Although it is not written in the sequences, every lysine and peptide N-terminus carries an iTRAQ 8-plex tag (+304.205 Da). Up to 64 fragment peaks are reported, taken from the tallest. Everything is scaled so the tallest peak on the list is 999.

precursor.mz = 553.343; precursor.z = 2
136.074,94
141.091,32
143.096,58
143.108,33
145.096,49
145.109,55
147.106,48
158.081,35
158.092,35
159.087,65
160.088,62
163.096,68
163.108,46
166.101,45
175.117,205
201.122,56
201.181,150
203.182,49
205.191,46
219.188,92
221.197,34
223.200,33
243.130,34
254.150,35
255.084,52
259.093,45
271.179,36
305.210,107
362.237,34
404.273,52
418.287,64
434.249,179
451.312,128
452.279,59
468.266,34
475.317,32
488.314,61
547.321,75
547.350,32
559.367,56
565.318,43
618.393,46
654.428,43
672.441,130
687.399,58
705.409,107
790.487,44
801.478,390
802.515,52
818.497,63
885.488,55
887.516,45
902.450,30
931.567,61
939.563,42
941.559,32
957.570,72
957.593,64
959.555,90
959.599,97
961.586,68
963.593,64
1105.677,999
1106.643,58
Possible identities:
1) ELASLLR 0.99
Elemental formula: C42[13C]7H88N13[15N]O14 | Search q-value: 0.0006 | Source protein: Chemotaxis protein (TEU_03150, A0A097QSI0) | Protein's organism: Thermococcus eurythermalis | Residues the ladder does not order: none
Annotation:
* 158.092 = y(1)-NH3
* 175.117 = y(1)
* 271.179 = y(2)-NH3
* 434.249 = b(1)
* 488.314 = y(4)
* 547.350 = b(2)
* 559.367 = y(5)
* 654.428 = y(6)-H2O
* 672.441 = y(6)
* 687.399 = b(4)-H2O
* 705.409 = b(4)
* 818.497 = b(5)
* 931.567 = b(6)

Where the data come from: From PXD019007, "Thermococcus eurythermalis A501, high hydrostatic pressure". In terms of species, the sample is from Thermococcus eurythermalis. Cells lysed in urea/thiourea/CHAPS, reduced, alkylated, acetone precipitated, trypsin digested, 8-plex iTRAQ labelled, pooled, SCX fractionated into 20 fractions; nano-LC C18 35 min gradient, TripleTOF 5600 IDA. Experimental condition: strain: A501; material: cells; medium: Thermococcales rich medium; genome: CP008887-CP008888. The protein sample was treated with trypsin for digestion. For these measurements the instrument was TripleTOF 5600.